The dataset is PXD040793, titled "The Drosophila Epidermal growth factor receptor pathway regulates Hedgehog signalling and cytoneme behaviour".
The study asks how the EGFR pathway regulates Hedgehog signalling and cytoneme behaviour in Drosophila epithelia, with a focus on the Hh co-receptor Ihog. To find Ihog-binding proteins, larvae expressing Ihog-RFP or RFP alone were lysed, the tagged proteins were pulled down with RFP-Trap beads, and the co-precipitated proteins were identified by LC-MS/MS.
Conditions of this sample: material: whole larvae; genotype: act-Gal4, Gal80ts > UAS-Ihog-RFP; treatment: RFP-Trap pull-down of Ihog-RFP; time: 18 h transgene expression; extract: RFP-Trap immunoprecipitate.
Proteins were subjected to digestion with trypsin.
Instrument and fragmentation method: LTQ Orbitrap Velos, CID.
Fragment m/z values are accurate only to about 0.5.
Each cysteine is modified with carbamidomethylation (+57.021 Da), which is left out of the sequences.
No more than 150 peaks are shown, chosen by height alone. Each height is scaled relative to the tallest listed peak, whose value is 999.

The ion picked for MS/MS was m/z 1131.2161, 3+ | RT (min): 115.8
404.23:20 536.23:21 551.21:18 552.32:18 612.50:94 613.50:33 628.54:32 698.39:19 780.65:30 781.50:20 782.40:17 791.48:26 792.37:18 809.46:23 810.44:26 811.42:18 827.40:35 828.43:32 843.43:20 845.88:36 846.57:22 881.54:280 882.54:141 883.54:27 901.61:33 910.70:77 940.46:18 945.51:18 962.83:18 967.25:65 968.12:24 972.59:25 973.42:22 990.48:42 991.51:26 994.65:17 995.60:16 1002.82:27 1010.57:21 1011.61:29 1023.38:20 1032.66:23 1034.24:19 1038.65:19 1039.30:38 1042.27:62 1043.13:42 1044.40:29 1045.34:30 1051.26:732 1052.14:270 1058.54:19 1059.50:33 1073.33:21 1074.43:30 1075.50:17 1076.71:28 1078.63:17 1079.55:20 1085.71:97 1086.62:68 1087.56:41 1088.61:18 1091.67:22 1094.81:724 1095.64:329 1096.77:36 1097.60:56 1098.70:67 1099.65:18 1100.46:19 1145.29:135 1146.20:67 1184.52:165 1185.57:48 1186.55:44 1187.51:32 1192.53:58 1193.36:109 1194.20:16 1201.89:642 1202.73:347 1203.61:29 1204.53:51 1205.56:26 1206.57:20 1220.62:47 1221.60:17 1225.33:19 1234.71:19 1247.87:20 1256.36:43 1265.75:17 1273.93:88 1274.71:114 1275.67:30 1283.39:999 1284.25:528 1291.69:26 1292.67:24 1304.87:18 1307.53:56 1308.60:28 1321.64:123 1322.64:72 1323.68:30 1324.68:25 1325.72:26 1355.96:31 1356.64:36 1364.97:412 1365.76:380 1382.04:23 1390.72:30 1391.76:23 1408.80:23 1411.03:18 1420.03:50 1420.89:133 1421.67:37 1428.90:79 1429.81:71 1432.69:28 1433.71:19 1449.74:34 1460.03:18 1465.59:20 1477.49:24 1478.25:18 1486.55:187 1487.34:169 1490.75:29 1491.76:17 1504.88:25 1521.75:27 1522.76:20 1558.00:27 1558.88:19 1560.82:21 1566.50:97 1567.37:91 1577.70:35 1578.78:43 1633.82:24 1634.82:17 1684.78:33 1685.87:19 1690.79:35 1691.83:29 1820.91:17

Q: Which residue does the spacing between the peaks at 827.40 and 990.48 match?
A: The gap equals 163.08 and corresponds to tyrosine (Y), which has a residue mass of 163.06.

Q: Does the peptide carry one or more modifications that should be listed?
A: No reportable modification.

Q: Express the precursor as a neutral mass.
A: 3390.626 Da, found by subtracting 1.00728 from the m/z and multiplying the difference by 3.

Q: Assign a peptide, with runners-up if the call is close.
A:
  FLCDQYYLTSPALEIQQHSSEPGDNLPIR (confidence 0.99)

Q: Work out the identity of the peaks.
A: [(536.23, "b4+"), (612.50, "y5+"), (613.50, "y5+ 13C"), (827.40, "b6+"), (881.54, "y8+"), (882.54, "y8+ 13C"), (967.25, "y17++"), (990.48, "b7+"), (991.51, "b7+ 13C"), (1010.57, "y9+"), (1051.26, "y19++"), (1094.81, "y20++"), (1097.60, "y10+"), (1145.29, "y21++"), (1184.52, "y11+"), (1185.57, "y11+ 13C"), (1201.89, "y22++"), (1204.53, "b9+"), (1205.56, "b9+ 13C"), (1283.39, "y23++"), (1291.69, "b10+"), (1292.67, "b10+ 13C"), (1321.64, "y12+"), (1322.64, "y12+ 13C"), (1364.97, "y24++"), (1390.72, "b24++"), (1428.90, "y25++"), (1449.74, "y13+"), (1486.55, "y26++"), (1566.50, "y27++"), (1577.70, "y14+"), (1578.78, "y14+ 13C"), (1690.79, "y15+"), (1691.83, "y15+ 13C")]